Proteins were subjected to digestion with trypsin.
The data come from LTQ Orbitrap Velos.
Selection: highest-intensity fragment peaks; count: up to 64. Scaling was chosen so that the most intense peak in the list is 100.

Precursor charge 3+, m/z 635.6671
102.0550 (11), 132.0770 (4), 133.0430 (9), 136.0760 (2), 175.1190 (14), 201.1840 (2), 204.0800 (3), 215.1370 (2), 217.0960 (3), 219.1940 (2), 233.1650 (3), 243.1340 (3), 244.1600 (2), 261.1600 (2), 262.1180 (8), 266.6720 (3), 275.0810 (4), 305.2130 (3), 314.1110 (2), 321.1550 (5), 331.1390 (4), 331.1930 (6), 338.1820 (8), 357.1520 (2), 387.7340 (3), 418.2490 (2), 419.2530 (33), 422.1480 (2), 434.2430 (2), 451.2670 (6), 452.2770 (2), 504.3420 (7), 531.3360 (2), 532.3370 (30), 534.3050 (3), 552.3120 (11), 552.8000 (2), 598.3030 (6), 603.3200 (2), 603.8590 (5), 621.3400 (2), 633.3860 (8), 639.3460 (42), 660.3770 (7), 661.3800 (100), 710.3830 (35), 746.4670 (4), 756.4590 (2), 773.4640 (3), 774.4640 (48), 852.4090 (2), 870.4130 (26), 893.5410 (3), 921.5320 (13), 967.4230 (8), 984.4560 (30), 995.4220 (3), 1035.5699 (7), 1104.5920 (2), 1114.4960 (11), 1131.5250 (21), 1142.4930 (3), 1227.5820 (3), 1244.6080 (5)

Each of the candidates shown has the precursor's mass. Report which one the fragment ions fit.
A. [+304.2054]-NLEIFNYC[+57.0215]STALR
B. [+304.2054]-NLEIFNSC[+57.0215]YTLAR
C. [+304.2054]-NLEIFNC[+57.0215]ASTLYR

Best fit: C

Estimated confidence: 0.99
Ions assigned:
175.1190  y1
338.1820  y2
451.2670  y3
552.3120  y4
639.3460  y5
710.3830  y6
870.4130  y7
984.4560  y8
1131.5250  y9
1244.6080  y10
419.2530  b1
532.3370  b2
661.3800  b3
774.4640  b4
921.5320  b5
1035.5699  b6
321.1550  y2-NH3
434.2430  y3-NH3
534.3050  y4-H2O
621.3400  y5-H2O
852.4090  y7-H2O
967.4230  y8-NH3
1114.4960  y9-NH3
1227.5820  y10-NH3
756.4590  b4-H2O
504.3420  a2
633.3860  a3
746.4670  a4
893.5410  a5
215.1370  internal TL
233.1650  internal IF-CO
243.1340  internal LE
261.1600  internal IF
262.1180  internal FN
275.0810  internal NC[+57.0215]
422.1480  internal FNC[+57.0215]
102.0550  E immonium
133.0430  C(cam) immonium
136.0760  Y immonium
305.2130  intact tag